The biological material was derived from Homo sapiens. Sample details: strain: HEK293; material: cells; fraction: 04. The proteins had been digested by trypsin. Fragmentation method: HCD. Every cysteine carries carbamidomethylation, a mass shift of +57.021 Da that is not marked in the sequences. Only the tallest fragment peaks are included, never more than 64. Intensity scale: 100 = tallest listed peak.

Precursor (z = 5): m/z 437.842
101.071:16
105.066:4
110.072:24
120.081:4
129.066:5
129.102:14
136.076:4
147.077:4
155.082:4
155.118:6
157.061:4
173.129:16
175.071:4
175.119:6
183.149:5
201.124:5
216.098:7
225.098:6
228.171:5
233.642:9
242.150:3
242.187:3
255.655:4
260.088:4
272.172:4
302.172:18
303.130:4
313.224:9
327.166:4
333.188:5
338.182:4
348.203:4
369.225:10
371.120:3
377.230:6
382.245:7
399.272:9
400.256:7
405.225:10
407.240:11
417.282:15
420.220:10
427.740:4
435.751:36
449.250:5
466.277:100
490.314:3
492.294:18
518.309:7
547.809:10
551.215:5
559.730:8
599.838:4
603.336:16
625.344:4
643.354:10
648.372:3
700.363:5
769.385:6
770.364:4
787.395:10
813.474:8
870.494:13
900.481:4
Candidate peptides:
1. KLASQGDSISSQLGPIHPPPR (almost certain)
Order not fixed by the main ion series: K1-L2, Q5-D7, S11-Q12, P15-I16
Peaks accounted for:
175.119,y1
272.172,y2
369.225,y3
466.277,y4
233.642,y4++
603.336,y5
302.172,y5++
813.474,y7
407.240,y7++
870.494,y8
435.751,y8++
492.294,y9++
599.838,y11++
643.354,y12++
242.187,b2
313.224,b3
400.256,b4
700.363,b7
787.395,b8
900.481,b9
449.250,y4-NH3
547.809,y10-NH3++
382.245,b4-H2O
255.655,b5-H2O++
769.385,b8-H2O
770.364,b8-NH3
147.077,internal SS-CO
155.082,internal GP
157.061,internal SS-H2O
173.129,internal SI-CO
175.071,internal SS
201.124,internal SI
216.098,internal SQ
242.150,internal QL
260.088,internal GDS
303.130,internal SSQ
348.203,internal PIH
405.225,internal GPIH
101.071,imm Q
110.072,imm H